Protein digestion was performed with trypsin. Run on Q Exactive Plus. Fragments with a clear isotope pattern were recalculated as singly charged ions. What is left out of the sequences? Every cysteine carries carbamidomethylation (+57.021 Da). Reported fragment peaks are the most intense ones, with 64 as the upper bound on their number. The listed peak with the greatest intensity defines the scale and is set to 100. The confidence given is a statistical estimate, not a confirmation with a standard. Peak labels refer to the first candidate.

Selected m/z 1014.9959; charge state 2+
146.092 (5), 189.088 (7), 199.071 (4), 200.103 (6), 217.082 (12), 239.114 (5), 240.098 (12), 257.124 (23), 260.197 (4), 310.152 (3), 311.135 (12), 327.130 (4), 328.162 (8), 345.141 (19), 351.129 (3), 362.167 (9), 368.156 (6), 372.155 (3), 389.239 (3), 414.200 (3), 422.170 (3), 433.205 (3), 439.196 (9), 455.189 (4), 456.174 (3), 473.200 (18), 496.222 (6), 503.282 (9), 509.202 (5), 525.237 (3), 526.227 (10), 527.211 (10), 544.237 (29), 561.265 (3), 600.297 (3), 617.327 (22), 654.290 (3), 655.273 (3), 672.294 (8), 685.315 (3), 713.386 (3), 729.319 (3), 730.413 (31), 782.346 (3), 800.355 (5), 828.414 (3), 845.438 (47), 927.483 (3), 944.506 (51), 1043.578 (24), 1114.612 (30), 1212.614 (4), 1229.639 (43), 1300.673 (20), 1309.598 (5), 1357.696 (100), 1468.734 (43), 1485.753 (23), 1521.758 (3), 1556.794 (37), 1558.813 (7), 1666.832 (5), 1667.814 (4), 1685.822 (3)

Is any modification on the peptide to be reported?
No modification to report.

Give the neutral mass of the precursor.
Evaluating 2 × (m/z − 1.00728) gives 2027.977 Da.

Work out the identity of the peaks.
ion	m/z
y(2)	260.197
y(3)	389.239
y(4)	503.282
y(5)	617.327
y(6)	730.413
y(7)	845.438
y(8)	944.506
y(9)	1043.578
y(10)	1114.612
y(11)	1229.639
y(12)	1300.673
y(13)	1357.696
y(14)	1485.753
y(15)	1556.794
b(2)	217.082
b(3)	345.141
b(4)	473.200
b(5)	544.237
b(6)	672.294
b(7)	729.319
b(8)	800.355
y(5)-NH3	600.297
y(6)-NH3	713.386
y(7)-NH3	828.414
y(8)-NH3	927.483
y(11)-NH3	1212.614
y(14)-NH3	1468.734
y(16)-H2O	1666.832
y(16)-NH3	1667.814
b(2)-H2O	199.071
b(3)-H2O	327.130
b(4)-H2O	455.189
b(4)-NH3	456.174
b(5)-H2O	526.227
b(5)-NH3	527.211
b(6)-H2O	654.290
b(6)-NH3	655.273
b(8)-H2O	782.346
a(2)	189.088
int(QA)	200.103
int(QQ)	257.124
int(QQA)	328.162
int(QGAD)	372.155

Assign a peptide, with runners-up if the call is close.
SEQQAQGADAVVDLNNELK [confident]

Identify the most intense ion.
At m/z 1357.696 the ion is y(13), which denotes the last 13 residues (GADAVVDLNNELK), charge 1+.

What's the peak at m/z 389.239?
m/z 389.239 = y(3); the last 3 residues (ELK), charge 1+.

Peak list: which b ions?
b2, b3, b4, b5, b6, b7 and b8.